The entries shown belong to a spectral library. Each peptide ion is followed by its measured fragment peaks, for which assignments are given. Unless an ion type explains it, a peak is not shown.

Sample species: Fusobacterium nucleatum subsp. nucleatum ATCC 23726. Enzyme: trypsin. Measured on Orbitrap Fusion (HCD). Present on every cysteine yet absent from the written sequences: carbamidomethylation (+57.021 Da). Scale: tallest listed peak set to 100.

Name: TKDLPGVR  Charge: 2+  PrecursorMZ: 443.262
(155.079, 6.25)[int PG]  (175.117, 16.91)[y1]  (212.137, 6.59)[b2-H2O]  (230.147, 13.09)[b2]
(327.163, 5.32)[b3-H2O]  (345.176, 13.65)[b3]  (384.218, 4.50)[y7-NH3(2+)]  (392.741, 7.68)[y7(2+)]
(411.235, 25.03)[y4-NH3]  (428.261, 70.41)[y4]  (524.317, 4.91)[y5-NH3]  (541.346, 64.61)[y5]
(639.349, 3.97)[y6-NH3]  (656.374, 100.00)[y6]  (784.463, 3.88)[y7]
Certainty: 0.99

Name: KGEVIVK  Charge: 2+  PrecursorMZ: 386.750
(86.096, 45.29)[imm. L/I]  (129.102, 100.00)[y1-H2O]  (130.086, 68.85)[y1-NH3]  (147.112, 77.15)[y1]
(185.164, 10.38)[int VI-CO]  (187.071, 17.57)[int GE]  (213.160, 10.47)[int VI]  (246.181, 41.92)[y2]
(286.140, 81.59)[int GEV]  (298.141, 22.64)[b3-NH3]  (315.167, 11.72)[b3]  (359.265, 14.33)[y3]
(397.210, 49.27)[b4-NH3]  (399.224, 27.37)[int GEVI]  (414.236, 37.30)[b4]  (499.325, 28.56)[a5]
(510.294, 14.66)[b5-NH3]  (527.320, 25.12)[b5]  (644.399, 27.64)[y6]
Certainty: 0.98

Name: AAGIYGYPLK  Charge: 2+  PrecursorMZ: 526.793
(115.086, 35.89)[a2]  (129.102, 16.06)[y1-H2O]  (130.087, 5.43)[y1-NH3]  (136.076, 26.10)[imm. Y]
(143.082, 32.62)[b2]  (143.118, 39.36)[int GI-CO]  (147.113, 19.30)[y1]  (171.113, 4.91)[int GI]
(183.150, 12.49)[int PL-CO]  (200.103, 34.45)[b3]  (211.145, 13.83)[int PL]  (260.198, 7.89)[y2]
(318.146, 8.47)[int GYP]  (339.240, 5.70)[y3-H2O]  (357.251, 100.00)[y3]  (384.158, 4.96)[int YGY]
(391.200, 4.82)[int GIYG]  (520.314, 12.05)[y4]  (577.336, 30.30)[y5]  (740.398, 66.26)[y6]
(910.503, 22.02)[y8]
Certainty: 0.99

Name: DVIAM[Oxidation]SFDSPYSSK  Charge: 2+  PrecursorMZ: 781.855
(136.075, 15.16)[imm. Y]  (147.113, 19.38)[y1]  (187.108, 74.38)[a2]  (215.103, 100.00)[b2]
(219.079, 13.83)[int AM[Oxidation]]  (234.146, 17.18)[y2]  (321.176, 30.19)[y3]  (328.190, 51.55)[b3]
(399.226, 22.73)[b4]  (581.296, 82.58)[y5]  (668.324, 50.99)[y6]  (1017.452, 78.28)[y9]
(1235.502, 23.21)[y11]
Certainty: 0.99

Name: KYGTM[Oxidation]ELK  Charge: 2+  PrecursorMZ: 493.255
(129.102, 100.00)[y1-H2O]  (130.086, 19.23)[y1-NH3]  (136.076, 39.88)[imm. Y]  (147.113, 50.30)[y1]
(260.199, 40.01)[y2]  (461.261, 16.21)[precursor-CH4SO(2+)]  (484.748, 9.81)[precursor-NH3(2+)]  (519.258, 10.11)[y4-NH3]
(630.355, 33.14)[y6-CH4SO]  (662.321, 8.48)[b6-CH4SO]  (694.353, 32.94)[y6]  (726.322, 14.08)[b6]
(775.412, 9.76)[b7-CH4SO]  (793.420, 51.09)[y7-CH4SO]  (857.421, 40.67)[y7]
Certainty: 0.98